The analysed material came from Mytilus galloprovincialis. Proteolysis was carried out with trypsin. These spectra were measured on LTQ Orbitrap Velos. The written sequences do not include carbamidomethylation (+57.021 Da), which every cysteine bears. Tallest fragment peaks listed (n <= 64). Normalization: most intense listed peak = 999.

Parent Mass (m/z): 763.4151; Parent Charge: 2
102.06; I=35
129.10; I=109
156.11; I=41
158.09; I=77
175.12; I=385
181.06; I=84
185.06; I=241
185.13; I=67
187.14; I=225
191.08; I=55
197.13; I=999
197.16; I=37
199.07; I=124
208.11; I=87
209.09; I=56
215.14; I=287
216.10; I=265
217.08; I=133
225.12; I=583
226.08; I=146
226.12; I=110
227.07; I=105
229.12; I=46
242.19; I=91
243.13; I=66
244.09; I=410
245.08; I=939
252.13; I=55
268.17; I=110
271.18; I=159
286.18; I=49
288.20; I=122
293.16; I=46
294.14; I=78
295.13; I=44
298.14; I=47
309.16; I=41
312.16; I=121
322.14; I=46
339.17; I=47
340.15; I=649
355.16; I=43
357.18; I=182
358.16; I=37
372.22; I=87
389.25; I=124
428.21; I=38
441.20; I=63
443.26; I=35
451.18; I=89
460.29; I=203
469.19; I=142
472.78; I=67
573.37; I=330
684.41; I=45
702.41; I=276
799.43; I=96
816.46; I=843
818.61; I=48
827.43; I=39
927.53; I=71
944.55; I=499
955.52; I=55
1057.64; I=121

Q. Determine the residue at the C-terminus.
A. Arginine, symbol R.

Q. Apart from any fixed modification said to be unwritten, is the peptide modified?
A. Yes, the peptide is modified: cyclisation to pyroglutamate on the N-terminus.

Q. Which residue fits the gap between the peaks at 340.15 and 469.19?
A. A difference of 129.04 is observed; it matches glutamate (E), residue mass 129.04.

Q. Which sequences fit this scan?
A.
  [Gln->pyro-Glu]-QLDELKNELATLR (high, 99%)

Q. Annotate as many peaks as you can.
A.
197.13: a2
245.08: int DE
816.46: y7
340.15: b3
225.12: b2
944.55: y8
244.09: int NE
175.12: y1
573.37: y5
215.14: int TL
702.41: y6
216.10: int NE-CO
187.14: int TL-CO
460.29: y4
357.18: int NEL
271.18: y2-NH3
226.08: int NE-H2O
469.19: b4
217.08: int DE-CO
389.25: y3
288.20: y2
312.16: a3
1057.64: y9
268.17: int LAT-H2O
227.07: int DE-H2O
799.43: y7-NH3
242.19: int LK
451.18: b4-H2O
372.22: y3-NH3
158.09: y1-NH3
927.53: y8-NH3
185.13: int LA
472.78: y8²⁺
441.20: a4
286.18: int LAT
339.17: int NEL-H2O
229.12: int LD
322.14: b3-H2O
684.41: y6-H2O
428.21: int NELA
443.26: y4-NH3
102.06: immonium E